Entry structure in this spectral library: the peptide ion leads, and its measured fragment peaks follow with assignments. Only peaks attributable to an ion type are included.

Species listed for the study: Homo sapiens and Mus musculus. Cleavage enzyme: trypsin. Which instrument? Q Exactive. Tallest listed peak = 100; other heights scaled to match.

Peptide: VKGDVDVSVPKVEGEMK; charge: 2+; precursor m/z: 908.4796
129.102 99 y(1)-H2O
147.113 10 y(1)
226.155 7 int PK
228.171 19 b(2)
278.153 23 y(2)
387.152 11 int GDVD
400.220 28 b(4)
464.218 17 y(4)
471.295 7 a(5)
499.289 13 b(5)
593.259 16 y(5)
614.315 31 b(6)
640.330 15 int PKVEGE
692.329 11 y(6)
713.383 23 b(7)
794.899 22 y(15)²⁺
795.400 24 y(15)²⁺ 13C
800.416 13 b(8)
858.948 17 y(16)²⁺
859.448 24 y(16)²⁺ 13C
881.472 10 b(9)-H2O
899.479 41 b(9)
917.476 100 y(8)
1016.555 15 y(9)
1103.577 40 y(10)
1202.644 26 y(11)
1317.671 29 y(12)
1416.748 10 y(13)
1417.753 11 y(13) 13C
1588.787 23 y(15)
Estimated probability: 99%

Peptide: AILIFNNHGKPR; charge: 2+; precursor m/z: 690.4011
110.072 32 Imm-H
120.081 18 Imm-F
157.133 58 a(2)
175.119 23 y(1)
185.129 88 b(2)
272.172 46 y(2)
298.212 94 b(3)
457.292 17 y(4)
485.256 32 y(8)²⁺
541.797 29 y(9)²⁺
594.349 19 y(5)
598.339 46 y(10)²⁺
708.391 14 y(6)
822.435 40 y(7)
952.473 13 y(8)-NH3
969.502 100 y(8)
1082.584 44 y(9)
1195.670 26 y(10)
Estimated probability: 99%

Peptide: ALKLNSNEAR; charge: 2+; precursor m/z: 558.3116
84.045 13 Imm-E-H2O
84.081 98 Imm-K-NH3
86.097 62 Imm-L/I
102.055 17 Imm-E
157.133 45 a(2)
175.119 26 y(1)
185.128 17 b(2)
246.156 23 y(2)
426.305 21 b(4)
457.740 17 y(8)-NH3²⁺
466.251 90 y(8)²⁺
522.796 12 y(9)²⁺
549.801 28 p-NH3²⁺
576.274 18 y(5)
690.317 79 y(6)
803.401 100 y(7)
931.497 33 y(8)
Estimated probability: 99%

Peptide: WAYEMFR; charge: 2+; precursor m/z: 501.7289
84.045 18 Imm-E-H2O
102.055 28 Imm-E
120.081 76 Imm-F
136.076 57 Imm-Y
159.091 100 Imm-W
175.119 46 y(1)
230.129 38 a(2)
258.123 20 b(2)
305.159 11 y(2)-NH3
322.185 14 y(2)
453.227 27 y(3)
582.269 31 y(4)
745.333 69 y(5)
816.369 51 y(6)
Estimated probability: 99%

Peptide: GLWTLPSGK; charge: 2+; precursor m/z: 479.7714
70.066 6 Imm-P
84.081 3 Imm-K-NH3
86.097 34 Imm-L/I
129.102 4 y(1)-H2O
143.118 83 a(2)
147.113 4 y(1)
159.092 100 Imm-W
171.113 16 b(2)
185.092 3 int PS
204.134 11 y(2)
270.124 7 int WT-H2O
273.156 3 y(3)-H2O
288.134 6 int WT
291.165 9 y(3)
357.192 3 b(3)
370.208 9 y(4)-H2O
385.713 2 y(7)-H2O²⁺
386.205 28 y(7)-NH3²⁺
388.218 88 y(4)
394.718 4 y(7)²⁺
483.291 3 y(5)-H2O
501.303 22 y(5)
602.350 34 y(6)
770.415 4 y(7)-H2O
788.429 19 y(7)
Estimated probability: 99%